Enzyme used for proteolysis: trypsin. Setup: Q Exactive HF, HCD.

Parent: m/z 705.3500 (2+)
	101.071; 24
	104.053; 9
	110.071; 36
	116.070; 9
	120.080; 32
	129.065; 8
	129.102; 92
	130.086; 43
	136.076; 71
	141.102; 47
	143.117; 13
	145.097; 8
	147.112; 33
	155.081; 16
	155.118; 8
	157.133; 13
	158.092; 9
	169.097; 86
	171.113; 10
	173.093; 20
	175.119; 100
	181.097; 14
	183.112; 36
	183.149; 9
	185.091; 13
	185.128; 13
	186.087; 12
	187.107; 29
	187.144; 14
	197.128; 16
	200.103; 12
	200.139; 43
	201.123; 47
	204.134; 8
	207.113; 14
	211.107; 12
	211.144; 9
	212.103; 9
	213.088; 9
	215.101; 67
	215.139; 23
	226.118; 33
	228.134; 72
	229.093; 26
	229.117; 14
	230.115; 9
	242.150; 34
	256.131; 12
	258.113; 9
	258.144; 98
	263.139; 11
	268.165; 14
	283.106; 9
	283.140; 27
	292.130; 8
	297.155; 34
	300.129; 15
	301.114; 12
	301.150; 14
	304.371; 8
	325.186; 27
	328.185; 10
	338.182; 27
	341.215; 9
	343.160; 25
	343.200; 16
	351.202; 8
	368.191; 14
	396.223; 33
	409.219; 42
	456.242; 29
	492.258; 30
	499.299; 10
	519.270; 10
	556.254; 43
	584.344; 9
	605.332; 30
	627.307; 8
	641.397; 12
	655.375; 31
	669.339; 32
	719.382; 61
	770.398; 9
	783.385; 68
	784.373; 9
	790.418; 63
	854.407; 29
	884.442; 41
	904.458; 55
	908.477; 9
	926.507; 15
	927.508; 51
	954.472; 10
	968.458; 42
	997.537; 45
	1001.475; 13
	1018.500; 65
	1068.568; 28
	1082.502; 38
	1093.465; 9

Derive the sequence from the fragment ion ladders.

The neutral mass is 1408.685 Da for the 2+ precursor at m/z 705.3500.

y series from the C-terminal end, starting value H2O + H+ (19.018):
y1 175.119: +156.101 = R
y2 338.182: +163.063 = Y
y3 409.219: +71.037 = A
y4 556.254: +147.035 = M(+15.99)
y5 669.339: +113.085 = L/I
y6 783.385: +114.046 = N
y7 854.407: +71.022 = A
y8 968.458: +114.051 = N
y9 1082.502: +114.044 = N
From the end of the y ladder to the whole peptide (MH+): 327.19 = an open gap

The b series is read from the N-terminus and starts from a proton (1.007):
b2 215.101: +214.094 = a gap (could be D + V, in either order)
b3 328.185: +113.084 = L/I
b(n) 627.307: +299.122 = an open gap
b(n) 1001.475: +374.168 = an open gap
Last b ion to whole peptide (MH+, less water): 390.21 = an open gap

Combined: {214.094}LNNANLM[+15.9949]AYR. These steps give only the mass of each gap. Read L as L or I.

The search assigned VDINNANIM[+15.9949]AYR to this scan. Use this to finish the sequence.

The gap of 214.094 is VD, calculated 214.095.
The peptide's calculated mass is 1408.677 Da.

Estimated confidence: 90%
Fragment matches: imm(M) at 104.05, imm(Y) at 136.08, y1-NH3 at 158.09, y1 at 175.12, a2 at 187.11, b2 at 215.10, internal NNA at 300.13, b3 at 328.19, y2 at 338.18, internal DIN at 343.16, y3 at 409.22, y4-CH4SO at 492.26, y4 at 556.25, b6 at 627.31, y5 at 669.34, y6-CH4SO at 719.38, y6 at 783.39, y7-CH4SO at 790.42, y7 at 854.41, y8-CH4SO at 904.46, y8 at 968.46, b9 at 1001.48, y9-CH4SO at 1018.50, y9 at 1082.50